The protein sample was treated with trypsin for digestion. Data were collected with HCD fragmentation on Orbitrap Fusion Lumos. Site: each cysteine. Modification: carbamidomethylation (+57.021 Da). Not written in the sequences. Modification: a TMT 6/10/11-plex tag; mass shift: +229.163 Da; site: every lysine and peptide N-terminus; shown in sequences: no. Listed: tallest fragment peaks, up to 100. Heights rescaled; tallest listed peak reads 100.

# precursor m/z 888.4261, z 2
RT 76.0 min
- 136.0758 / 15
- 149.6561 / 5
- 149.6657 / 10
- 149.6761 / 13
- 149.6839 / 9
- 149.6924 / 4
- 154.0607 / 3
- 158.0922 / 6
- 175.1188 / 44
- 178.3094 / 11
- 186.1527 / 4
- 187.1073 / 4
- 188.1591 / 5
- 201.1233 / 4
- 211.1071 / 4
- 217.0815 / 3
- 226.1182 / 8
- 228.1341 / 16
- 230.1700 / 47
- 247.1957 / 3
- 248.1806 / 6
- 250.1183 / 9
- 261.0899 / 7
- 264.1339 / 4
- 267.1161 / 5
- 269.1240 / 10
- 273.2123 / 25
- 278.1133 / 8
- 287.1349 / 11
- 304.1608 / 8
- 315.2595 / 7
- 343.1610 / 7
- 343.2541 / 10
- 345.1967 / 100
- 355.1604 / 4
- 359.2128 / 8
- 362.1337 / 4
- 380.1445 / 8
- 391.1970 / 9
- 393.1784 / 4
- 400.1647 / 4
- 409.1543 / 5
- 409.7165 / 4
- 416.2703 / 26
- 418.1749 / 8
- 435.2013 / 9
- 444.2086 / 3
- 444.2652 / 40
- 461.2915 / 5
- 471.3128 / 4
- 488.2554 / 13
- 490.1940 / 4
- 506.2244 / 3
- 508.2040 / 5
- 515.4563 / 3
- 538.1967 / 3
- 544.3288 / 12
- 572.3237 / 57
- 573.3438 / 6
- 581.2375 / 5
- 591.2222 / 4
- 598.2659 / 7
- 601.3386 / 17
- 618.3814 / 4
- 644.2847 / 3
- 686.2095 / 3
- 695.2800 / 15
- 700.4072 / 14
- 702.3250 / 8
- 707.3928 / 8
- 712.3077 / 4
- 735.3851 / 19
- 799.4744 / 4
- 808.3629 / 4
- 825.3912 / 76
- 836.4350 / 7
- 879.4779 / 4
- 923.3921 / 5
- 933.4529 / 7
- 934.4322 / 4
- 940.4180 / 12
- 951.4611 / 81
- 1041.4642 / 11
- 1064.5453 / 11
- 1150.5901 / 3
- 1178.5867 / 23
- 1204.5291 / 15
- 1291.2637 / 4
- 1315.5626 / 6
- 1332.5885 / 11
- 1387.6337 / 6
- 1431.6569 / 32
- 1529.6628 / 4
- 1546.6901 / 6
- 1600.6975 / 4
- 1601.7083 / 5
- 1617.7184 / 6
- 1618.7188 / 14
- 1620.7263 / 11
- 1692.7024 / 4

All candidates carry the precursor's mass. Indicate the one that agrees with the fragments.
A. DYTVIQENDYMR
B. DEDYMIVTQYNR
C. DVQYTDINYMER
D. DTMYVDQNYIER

C, which is DVQYTDINYMER. How many b and y ions match? 4 for A, 4 for B, 19 for C and 5 for D.

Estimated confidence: almost certain, 99%
Labelled peaks: 136.0758 = imm Y | 158.0922 = y1-NH3 | 175.1188 = y1 | 217.0815 = internal TD | 228.1341 = internal VQ | 230.1700 = cleaved tag | 250.1183 = internal NY-CO | 261.0899 = internal ME | 278.1133 = internal NY | 287.1349 = y2-NH3 | 304.1608 = y2 | 343.1610 = internal DIN | 345.1967 = b1 | 362.1337 = internal YTD-H2O | 380.1445 = internal YTD | 391.1970 = internal VQY | 393.1784 = internal QYT | 409.1543 = internal NYM | 416.2703 = a2 | 418.1749 = y3-NH3 | 435.2013 = y3 | 444.2086 = internal TDIN | 444.2652 = b2 | 506.2244 = internal DINY | 508.2040 = internal QYTD | 538.1967 = internal NYME | 544.3288 = a3 | 572.3237 = b3 | 581.2375 = y4-NH3 | 598.2659 = y4 | 695.2800 = y5-NH3 | 707.3928 = a4 | 712.3077 = y5 | 735.3851 = b4 | 808.3629 = y6-NH3 | 825.3912 = y6 | 836.4350 = b5 | 923.3921 = y7-NH3 | 933.4529 = b6-H2O | 934.4322 = b6-NH3 | 940.4180 = y7 | 951.4611 = b6 | 1041.4642 = y8 | 1064.5453 = b7 | 1150.5901 = a8 | 1178.5867 = b8 | 1204.5291 = y9 | 1315.5626 = y10-NH3 | 1332.5885 = y10 | 1431.6569 = y11